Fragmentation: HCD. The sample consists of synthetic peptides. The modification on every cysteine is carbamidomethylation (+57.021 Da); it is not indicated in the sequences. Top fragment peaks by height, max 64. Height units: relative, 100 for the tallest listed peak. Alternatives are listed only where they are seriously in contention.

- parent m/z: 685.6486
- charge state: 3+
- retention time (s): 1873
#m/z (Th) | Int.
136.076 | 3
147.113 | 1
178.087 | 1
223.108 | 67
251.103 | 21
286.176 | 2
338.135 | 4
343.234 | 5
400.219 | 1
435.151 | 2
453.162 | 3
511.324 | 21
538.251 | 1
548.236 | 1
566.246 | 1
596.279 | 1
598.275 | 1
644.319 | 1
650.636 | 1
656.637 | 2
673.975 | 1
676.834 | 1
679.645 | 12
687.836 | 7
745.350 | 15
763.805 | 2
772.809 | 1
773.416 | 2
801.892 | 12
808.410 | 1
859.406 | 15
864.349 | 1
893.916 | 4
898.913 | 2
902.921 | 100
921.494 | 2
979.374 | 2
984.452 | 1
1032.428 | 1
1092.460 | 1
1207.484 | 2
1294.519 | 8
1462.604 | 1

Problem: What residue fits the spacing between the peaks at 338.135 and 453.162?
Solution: The observed gap, 115.027, agrees with the residue mass of aspartate (D), 115.027.

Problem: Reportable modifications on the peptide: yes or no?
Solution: Negative.

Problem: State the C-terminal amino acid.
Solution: Lysine [K].

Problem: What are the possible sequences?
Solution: SYSDLDSNREDFDPAPVK
Estimated confidence: confident, 99%

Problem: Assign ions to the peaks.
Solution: 902.921: y16 2+ | 223.108: a2 | 251.103: b2 | 511.324: y5 | 859.406: y15 2+ | 745.350: y13 2+ | 679.645: p-H2O 3+ | 801.892: y14 2+ | 687.836: y12 2+ | 343.234: y3 | 338.135: b3 | 893.916: y16-H2O 2+ | 136.076: imm Y | 453.162: b4 | 773.416: y7 | 763.805: b13-H2O 2+ | 656.637: y17 3+ | 435.151: b4-H2O | 548.236: b5-H2O | 984.452: y17 2+ | 566.246: b5 | 147.113: y1 | 772.809: b13 2+ | 644.319: y11 2+ | 538.251: a5